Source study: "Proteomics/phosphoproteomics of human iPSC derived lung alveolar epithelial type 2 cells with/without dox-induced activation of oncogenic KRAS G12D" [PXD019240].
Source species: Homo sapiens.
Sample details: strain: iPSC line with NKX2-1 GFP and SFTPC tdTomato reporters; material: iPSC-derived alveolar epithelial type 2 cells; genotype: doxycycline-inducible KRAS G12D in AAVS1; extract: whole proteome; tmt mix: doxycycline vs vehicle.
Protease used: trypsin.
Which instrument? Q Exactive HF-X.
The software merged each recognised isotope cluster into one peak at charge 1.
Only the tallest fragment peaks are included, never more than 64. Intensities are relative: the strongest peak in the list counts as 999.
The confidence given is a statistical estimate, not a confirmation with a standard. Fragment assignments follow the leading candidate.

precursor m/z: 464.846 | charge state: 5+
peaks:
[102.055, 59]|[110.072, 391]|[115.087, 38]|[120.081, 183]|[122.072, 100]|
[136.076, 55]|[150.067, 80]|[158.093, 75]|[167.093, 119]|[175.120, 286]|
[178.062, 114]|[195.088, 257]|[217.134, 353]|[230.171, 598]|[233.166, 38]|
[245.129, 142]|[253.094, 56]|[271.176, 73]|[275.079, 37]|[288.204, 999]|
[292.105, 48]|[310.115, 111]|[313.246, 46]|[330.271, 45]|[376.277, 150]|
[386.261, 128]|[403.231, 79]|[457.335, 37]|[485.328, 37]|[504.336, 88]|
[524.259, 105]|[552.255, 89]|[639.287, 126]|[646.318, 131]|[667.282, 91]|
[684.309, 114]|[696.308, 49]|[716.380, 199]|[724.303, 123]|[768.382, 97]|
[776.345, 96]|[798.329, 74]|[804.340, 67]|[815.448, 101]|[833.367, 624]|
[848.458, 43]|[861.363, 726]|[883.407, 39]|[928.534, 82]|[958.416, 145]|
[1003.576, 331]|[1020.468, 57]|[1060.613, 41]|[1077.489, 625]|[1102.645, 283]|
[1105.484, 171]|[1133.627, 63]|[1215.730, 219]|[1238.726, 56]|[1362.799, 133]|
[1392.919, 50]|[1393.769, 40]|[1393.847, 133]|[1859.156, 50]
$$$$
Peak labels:
| m/z | ion |
|---|---|
| 175.120 | y1 |
| 288.204 | y2 |
| 403.231 | y3 |
| 646.318 | y6 |
| 1003.576 | y7 |
| 1102.645 | y8 |
| 1215.730 | y9 |
| 1362.799 | y10 |
| 195.088 | b2 |
| 310.115 | b3 |
| 724.303 | b6 |
| 861.363 | b7 |
| 958.416 | b8 |
| 1105.484 | b9 |
| 158.093 | y1-NH3 |
| 271.176 | y2-NH3 |
| 292.105 | b3-H2O |
| 167.093 | a2 |
| 696.308 | a6 |
| 833.367 | a7 |
| 1077.489 | a9 |
| 217.134 | int. PF-CO |
| 245.129 | int. PF |
| 253.094 | int. HD |
| 457.335 | int. VK(tmt) |
| 552.255 | int. EREH |
| 102.055 | imm(E) |
| 110.072 | imm(H) |
| 120.081 | imm(F) |
| 230.171 | intact tag |
Suggested sequence: GHDEREHPFLVK(tmt)GGEDLR
Match confidence: 0.99
Intensity explained: 74%
Bonds covered: 12 of 17
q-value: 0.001
Taxon: Homo sapiens
Neutral mass: 2319.194 Da
Residues the ladder does not order: G1-H2, E4-E6, G13-E15